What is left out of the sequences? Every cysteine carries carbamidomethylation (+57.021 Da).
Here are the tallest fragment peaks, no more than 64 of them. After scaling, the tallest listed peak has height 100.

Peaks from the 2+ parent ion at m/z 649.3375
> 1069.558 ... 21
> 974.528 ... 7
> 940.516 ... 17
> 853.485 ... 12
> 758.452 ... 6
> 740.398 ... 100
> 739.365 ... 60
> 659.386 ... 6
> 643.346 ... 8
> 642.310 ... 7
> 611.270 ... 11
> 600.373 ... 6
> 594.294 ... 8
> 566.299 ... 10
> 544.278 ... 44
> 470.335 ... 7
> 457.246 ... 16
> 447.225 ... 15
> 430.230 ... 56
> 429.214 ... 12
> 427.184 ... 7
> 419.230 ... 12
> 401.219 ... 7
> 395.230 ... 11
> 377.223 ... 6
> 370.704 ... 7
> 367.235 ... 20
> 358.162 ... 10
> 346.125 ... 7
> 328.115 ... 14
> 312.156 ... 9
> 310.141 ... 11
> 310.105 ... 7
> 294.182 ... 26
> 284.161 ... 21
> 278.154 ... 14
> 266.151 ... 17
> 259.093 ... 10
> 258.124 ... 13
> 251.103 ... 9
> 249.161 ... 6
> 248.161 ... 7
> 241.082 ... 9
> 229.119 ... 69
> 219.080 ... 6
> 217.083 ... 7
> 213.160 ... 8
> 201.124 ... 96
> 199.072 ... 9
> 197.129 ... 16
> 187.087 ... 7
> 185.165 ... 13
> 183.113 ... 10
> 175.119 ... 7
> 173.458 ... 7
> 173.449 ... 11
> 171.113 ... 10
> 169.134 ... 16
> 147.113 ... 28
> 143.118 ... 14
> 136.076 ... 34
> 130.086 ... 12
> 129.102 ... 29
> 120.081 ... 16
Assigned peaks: 147.113 y1, 294.182 y2, 457.246 y3, 544.278 y4, 643.346 y5, 740.398 y6, 370.704 y6²⁺, 853.485 y7, 940.516 y8, 1069.558 y9, 229.119 b2, 358.162 b3, 129.102 y1-H2O, 130.086 y1-NH3, 427.184 b4-H2O, 201.124 a2, 169.134 internal-PV-CO, 197.129 internal-PV, 199.072 internal-ES-H2O, 217.083 internal-ES, 241.082 internal-EE-H2O, 251.103 internal-SY, 259.093 internal-EE, 266.151 internal-PVS-H2O, 284.161 internal-PVS, 328.115 internal-EES-H2O, 346.125 internal-EES, 447.225 internal-PVSY, 594.294 internal-PVSYF, 120.081 F immonium, 136.076 Y immonium
Proposed peptide: VEESLPVSYFK
Confidence: almost certain
Formula: C61H92N12O19
Explained intensity: 64%
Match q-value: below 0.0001
Protein: AlgX/AlgJ SGNH hydrolase-like domain-containing protein (HMPREF0397_1937, D5RFF2)
Residues: 237-247
Taxon: Fusobacterium nucleatum

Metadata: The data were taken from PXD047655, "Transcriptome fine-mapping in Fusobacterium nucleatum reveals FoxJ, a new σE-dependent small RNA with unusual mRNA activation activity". organism=Fusobacterium nucleatum subsp. nucleatum ATCC 23726. Proteolysis was carried out with trypsin. The instrument in this experiment was Orbitrap Fusion; ions were fragmented by HCD.